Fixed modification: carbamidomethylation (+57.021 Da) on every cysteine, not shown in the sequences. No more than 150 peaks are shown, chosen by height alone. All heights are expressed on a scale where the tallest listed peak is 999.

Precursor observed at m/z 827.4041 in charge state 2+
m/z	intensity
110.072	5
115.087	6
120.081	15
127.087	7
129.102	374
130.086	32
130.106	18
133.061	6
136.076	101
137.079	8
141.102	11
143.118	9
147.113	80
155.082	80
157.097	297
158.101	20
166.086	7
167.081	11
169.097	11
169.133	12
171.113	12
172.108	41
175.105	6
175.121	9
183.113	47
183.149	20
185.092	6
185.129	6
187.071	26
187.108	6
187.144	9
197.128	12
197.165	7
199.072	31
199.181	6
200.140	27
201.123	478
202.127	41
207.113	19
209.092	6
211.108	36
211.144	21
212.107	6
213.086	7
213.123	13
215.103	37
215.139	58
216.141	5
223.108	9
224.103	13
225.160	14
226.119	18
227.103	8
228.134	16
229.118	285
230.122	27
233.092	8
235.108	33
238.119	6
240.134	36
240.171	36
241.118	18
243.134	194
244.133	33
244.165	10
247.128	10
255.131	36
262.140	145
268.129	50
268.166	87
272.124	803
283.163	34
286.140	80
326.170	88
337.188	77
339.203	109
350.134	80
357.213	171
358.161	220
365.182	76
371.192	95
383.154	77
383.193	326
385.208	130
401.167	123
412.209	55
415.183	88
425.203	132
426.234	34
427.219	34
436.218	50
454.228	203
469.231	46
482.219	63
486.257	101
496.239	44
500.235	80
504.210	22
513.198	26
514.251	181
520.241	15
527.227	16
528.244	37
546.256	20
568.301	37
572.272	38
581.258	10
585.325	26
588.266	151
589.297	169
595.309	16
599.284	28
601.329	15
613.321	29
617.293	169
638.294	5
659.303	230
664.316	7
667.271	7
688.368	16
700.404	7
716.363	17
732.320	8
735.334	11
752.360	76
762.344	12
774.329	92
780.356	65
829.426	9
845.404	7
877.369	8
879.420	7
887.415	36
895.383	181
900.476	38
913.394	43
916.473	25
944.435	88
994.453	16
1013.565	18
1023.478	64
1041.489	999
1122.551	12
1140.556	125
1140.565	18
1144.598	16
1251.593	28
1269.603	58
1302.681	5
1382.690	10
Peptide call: GVDIEVPGLDAYYDK
Match confidence: 0.99
Modified residues: none
Calculated mass: 1652.7934 Da
Error: +0.2 ppm
From protein: Spectrin beta chain, non-erythrocytic 2 (LOC118267743, A0A9R0EVR2)
Residues: 13-27
Protein's organism: Spodoptera frugiperda
Observed mass: 1652.794 Da
Interpreted peaks:
m/z 147.113: y(1)
m/z 262.140: y(2)
m/z 425.203: y(3)
m/z 588.266: y(4)
m/z 659.303: y(5)
m/z 774.329: y(6)
m/z 887.415: y(7)
m/z 944.435: y(8)
m/z 1041.489: y(9)
m/z 1140.556: y(10)
m/z 1269.603: y(11)
m/z 1382.690: y(12)
m/z 157.097: b(2)
m/z 272.124: b(3)
m/z 385.208: b(4)
m/z 514.251: b(5)
m/z 613.321: b(6)
m/z 130.086: y(1)-NH3
m/z 1023.478: y(9)-H2O
m/z 1122.551: y(10)-H2O
m/z 1251.593: y(11)-H2O
m/z 496.239: b(5)-H2O
m/z 595.309: b(6)-H2O
m/z 129.102: a(2)
m/z 357.213: a(4)
m/z 486.257: a(5)
m/z 585.325: a(6)
m/z 127.087: int PG-CO
m/z 143.118: int GL-CO
m/z 155.082: int PG
m/z 169.133: int VP-CO
m/z 171.113: int GL
m/z 187.071: int DA
m/z 187.108: int VD-CO
m/z 197.128: int VP
m/z 201.123: int DI-CO
m/z 207.113: int AY-CO
m/z 215.103: int VD
m/z 215.139: int IE-CO
m/z 229.118: int DI
m/z 235.108: int AY
m/z 243.134: int IE
m/z 268.166: int PGL
m/z 286.140: int GLD
m/z 326.170: int EVP
m/z 350.134: int DAY
m/z 358.161: int DIE
m/z 383.193: int EVPG
m/z 454.228: int PGLDA
m/z 513.198: int DAYY
m/z 617.293: int PGLDAY
m/z 136.076: immonium Y
m/z 130.106: a(2) M+1
m/z 137.079: immonium Y M+1
m/z 158.101: b(2) M+1
m/z 202.127: int DI-CO M+1
m/z 216.141: int IE-CO M+1
m/z 230.122: int DI M+1

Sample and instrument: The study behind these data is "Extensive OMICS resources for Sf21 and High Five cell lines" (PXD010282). The study covers Spodoptera frugiperda and Trichoplusia ni. Sample conditions: strain: Sf21; material: cells; extract: tryptic peptides, high pH reversed-phase prefractionated; method: MaxQuant Andromeda peak list, HCD FTMS. Proteins were subjected to digestion with trypsin. Multiply charged fragments may be listed at their singly charged m/z, since the data were charge-deconvoluted.